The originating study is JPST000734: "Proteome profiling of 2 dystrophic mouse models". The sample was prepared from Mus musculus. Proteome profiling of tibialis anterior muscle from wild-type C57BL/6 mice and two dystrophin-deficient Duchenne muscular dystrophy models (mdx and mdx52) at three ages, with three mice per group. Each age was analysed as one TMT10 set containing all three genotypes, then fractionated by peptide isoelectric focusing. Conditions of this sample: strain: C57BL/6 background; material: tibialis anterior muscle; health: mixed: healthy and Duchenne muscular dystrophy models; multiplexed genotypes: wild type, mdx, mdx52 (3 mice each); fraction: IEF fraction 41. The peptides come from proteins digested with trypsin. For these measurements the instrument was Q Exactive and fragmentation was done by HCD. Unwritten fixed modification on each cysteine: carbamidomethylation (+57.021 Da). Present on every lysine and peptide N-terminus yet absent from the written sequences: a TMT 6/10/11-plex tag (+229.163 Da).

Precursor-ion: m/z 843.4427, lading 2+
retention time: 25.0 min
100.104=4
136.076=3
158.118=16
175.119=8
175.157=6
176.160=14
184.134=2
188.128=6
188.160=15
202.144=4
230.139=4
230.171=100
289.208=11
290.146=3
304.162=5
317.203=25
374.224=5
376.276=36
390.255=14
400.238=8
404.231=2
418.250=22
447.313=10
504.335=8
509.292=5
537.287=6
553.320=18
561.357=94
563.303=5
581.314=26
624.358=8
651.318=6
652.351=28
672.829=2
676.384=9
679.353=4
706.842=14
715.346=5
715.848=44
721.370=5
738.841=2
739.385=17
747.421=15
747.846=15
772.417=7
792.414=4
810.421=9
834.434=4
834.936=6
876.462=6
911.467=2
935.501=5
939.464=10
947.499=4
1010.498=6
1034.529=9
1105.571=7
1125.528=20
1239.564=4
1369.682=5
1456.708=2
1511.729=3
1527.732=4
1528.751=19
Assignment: STYASAEADGGAK (prob. 99%)
Modifications: only the fixed ones | Intensity explained: 70% | Backbone bonds with an ion: 12 of 12 | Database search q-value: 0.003 | Protein match: Myosin-8 (Myh8, P13542) | Position in protein: 625-637 | Specificity: one end was not made by the enzyme | Order not shown by the fragments: none
What each peak is:
136.076  imm Y
230.171  tag ion
289.208  a1
317.203  b1
376.276  y1
390.255  a2
400.238  b2-H2O
418.250  b2
447.313  y2
504.335  y3
553.320  a3
561.357  y4
563.303  b3-H2O
581.314  b3
624.358  a4
652.351  b4
676.384  y5
721.370  b5-H2O
739.385  b5
747.421  y6
792.414  b6-H2O
810.421  b6
834.434  precursor-H2O 2+
834.936  precursor-NH3 2+
876.462  y7
911.467  a7
939.464  b7
947.499  y8
1010.498  b8
1034.529  y9
1105.571  y10
1125.528  b9
1239.564  b11
1369.682  y12